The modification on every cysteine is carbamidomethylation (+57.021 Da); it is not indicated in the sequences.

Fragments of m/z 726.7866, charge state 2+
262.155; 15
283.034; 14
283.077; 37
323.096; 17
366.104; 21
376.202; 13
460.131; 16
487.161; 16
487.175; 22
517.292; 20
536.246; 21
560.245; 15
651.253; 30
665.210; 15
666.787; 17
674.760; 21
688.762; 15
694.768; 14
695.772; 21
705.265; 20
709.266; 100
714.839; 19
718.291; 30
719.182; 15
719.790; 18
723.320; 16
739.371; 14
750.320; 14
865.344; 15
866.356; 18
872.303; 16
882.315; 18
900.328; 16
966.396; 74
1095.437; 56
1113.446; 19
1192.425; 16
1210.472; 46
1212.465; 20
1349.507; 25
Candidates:
- NQDETDVDCGGDK	almost certain, 99%
Modified residues: only the fixed ones | Elemental formula: C54H85N17O28S | Monoisotopic mass: 1451.5471 Da | Error: +8.0 ppm | Share of listed intensity explained: 32% | Observed mass: 1451.559 Da
Peak identities:
487.175: b4
651.253: y6
718.291: precursor-NH3^2+
750.320: y7
865.344: y8
900.328: b8-NH3
966.396: y9
1095.437: y10
1210.472: y11

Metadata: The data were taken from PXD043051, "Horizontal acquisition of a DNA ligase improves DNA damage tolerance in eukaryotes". Derived from Adineta vaga. Sample details: material: whole animal soluble protein extract. The protease used was trypsin. Acquired on timsTOF Pro.